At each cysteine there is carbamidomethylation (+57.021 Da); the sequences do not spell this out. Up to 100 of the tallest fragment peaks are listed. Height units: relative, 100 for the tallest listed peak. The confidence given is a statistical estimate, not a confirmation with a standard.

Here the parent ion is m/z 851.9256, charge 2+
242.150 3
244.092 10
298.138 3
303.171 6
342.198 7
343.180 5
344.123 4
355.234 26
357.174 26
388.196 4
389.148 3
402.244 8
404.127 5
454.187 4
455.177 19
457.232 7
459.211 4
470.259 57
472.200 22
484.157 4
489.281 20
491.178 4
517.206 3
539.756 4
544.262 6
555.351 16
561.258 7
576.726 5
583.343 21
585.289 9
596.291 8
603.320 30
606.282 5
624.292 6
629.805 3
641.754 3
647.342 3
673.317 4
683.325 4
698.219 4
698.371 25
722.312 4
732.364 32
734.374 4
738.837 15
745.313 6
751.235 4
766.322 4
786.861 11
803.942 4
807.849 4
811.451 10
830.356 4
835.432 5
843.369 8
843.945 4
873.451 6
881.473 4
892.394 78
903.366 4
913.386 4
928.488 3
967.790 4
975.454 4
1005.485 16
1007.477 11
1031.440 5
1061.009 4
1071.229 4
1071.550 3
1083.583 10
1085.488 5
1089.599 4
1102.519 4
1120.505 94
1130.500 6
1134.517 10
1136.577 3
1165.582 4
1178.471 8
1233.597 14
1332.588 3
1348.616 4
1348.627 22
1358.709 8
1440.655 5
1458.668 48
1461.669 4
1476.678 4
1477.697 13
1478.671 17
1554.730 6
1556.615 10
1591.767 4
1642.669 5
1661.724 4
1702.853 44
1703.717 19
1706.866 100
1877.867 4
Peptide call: IIQDIDLCENSVQR, very strong, 99%
PTMs: only the fixed ones | Explained intensity: 52% | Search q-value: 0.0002 | Protein: Tumor necrosis factor receptor superfamily member 11B (TNFRSF11B, O00300) | Residues: 270-283 | Protein's organism: Homo sapiens | Neutral mass: 1701.837 Da
Matched peaks: y3 +VQR (402.244), y4 +S (489.281), y5 +N (603.320), y6 +E (732.364), y7 +C (892.394), y8 +L (1005.485), y9 +D (1120.505), y10 +I (1233.597), y11 +D (1348.616), y12 +Q (1476.678), y12++ (738.837), b3 +IIQ (355.234), b4 +D (470.259), b5 +I (583.343), b6 +D (698.371), b7 +L (811.451), y12-H2O (1458.668), y13-NH3++ (786.861), a5 (555.351), internal-IQ (242.150), internal-QD (244.092), internal-IQD (357.174), internal-DLC (389.148), internal-DIDL (457.232), internal-QDID (472.200), internal-LCEN (517.206)

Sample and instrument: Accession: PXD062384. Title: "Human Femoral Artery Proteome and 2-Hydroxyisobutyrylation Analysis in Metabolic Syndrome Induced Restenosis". This sample is of Homo sapiens origin. The study examines how metabolic syndrome relates to restenosis after stenting in peripheral arterial disease, profiling the proteome and lysine 2-hydroxyisobutyrylation (Khib) in human femoral artery tissue. Whole-proteome and Khib-modified peptide analyses were performed on restenotic vessels from patients with and without metabolic syndrome. Digested with trypsin. Spectra were acquired on timsTOF Pro. Note that fragments of known charge are reported as if singly charged.